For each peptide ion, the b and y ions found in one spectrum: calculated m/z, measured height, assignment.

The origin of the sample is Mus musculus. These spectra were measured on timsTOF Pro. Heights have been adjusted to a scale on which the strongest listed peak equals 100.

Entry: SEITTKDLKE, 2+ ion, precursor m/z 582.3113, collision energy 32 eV
330.17(52%) b3
389.24(19%) y3
431.21(54%) b4
504.27(41%) y4
632.36(45%) y5
660.36(31%) b6
733.41(60%) y6
775.38(66%) b7
834.46(100%) y7
888.47(40%) b8
947.54(58%) y8
1016.56(20%) b9

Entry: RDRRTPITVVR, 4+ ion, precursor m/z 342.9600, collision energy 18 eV
342.72(42%) y6^2
343.20(79%) b5^2
373.26(73%) y3
391.72(31%) b6^2
428.24(29%) b3
448.26(68%) b7^2
474.30(95%) y4
498.79(37%) b8^2
548.32(100%) b9^2
587.39(43%) y5
684.44(72%) y6
785.49(14%) y7

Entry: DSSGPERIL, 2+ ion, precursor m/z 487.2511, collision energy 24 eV
347.12(13%) b4
401.29(25%) y3
530.33(25%) y4
627.38(100%) y5
684.40(39%) y6
729.32(15%) b7
771.44(36%) y7
842.40(9%) b8

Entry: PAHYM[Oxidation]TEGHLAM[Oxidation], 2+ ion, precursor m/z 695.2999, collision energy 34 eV
469.22(73%) b4
544.25(100%) y5
616.25(54%) b5
717.30(12%) b6
846.35(86%) b7
921.38(69%) y8
1040.43(46%) b9

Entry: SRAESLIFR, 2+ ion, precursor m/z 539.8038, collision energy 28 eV
315.18(100%) b3
435.27(34%) y3
531.25(36%) b5
635.39(40%) y5
644.34(48%) b6
757.42(45%) b7
764.43(22%) y6
835.47(43%) y7
904.49(52%) b8

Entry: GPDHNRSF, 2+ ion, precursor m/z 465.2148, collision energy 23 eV
407.17(49%) b4
409.22(40%) y3
521.21(30%) b5
523.26(100%) y4
660.32(78%) y5
677.31(25%) b6
764.34(45%) b7
775.35(82%) y6
872.40(6%) y7

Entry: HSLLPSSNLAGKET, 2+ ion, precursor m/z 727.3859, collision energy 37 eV
338.18(58%) b3
434.22(47%) y4
451.27(100%) b4
505.26(46%) y5
548.32(66%) b5
618.35(77%) y6
635.35(46%) b6
732.39(55%) y7
836.43(40%) b8
949.51(8%) b9
1003.51(73%) y10
1020.55(66%) b10
1077.57(29%) b11

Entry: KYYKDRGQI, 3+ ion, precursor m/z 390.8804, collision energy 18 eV
358.71(34%) y6^2
427.73(58%) b6^2
440.24(69%) y7^2
455.23(46%) b3
456.24(75%) b7^2
520.27(68%) b8^2
521.77(100%) y8^2
588.31(78%) y5
716.40(52%) y6
879.47(22%) y7

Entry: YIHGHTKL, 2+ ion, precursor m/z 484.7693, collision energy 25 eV
414.21(72%) b3
471.24(22%) b4
498.30(59%) y4
555.32(22%) y5
608.29(100%) b5
692.38(65%) y6
709.34(56%) b6

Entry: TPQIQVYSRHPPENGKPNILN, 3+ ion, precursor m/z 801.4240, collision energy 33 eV
440.25(47%) b4
570.32(43%) y5
596.82(78%) y11^2
654.35(56%) b11^2
665.35(78%) y12^2
667.38(65%) b6
786.92(100%) y14^2
830.44(18%) b7
868.45(66%) y15^2
869.48(32%) y8
916.97(40%) b16^2
982.01(65%) y17^2
1022.52(28%) b18^2
1038.55(28%) y18^2

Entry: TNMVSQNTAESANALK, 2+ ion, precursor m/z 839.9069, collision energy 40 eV
347.14(95%) b3
445.28(57%) y4
446.21(17%) b4
533.24(100%) b5
603.35(46%) y6
661.30(80%) b6
732.39(57%) y7
803.43(82%) y8
876.39(46%) b8
904.47(57%) y9
1018.52(51%) y10

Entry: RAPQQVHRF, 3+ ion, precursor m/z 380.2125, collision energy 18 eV
322.19(11%) y2
340.70(39%) b6^2
343.69(59%) y5^2
453.26(100%) b4
459.25(99%) y3
558.31(10%) y4
581.32(67%) b5
680.38(12%) b6
686.37(65%) y5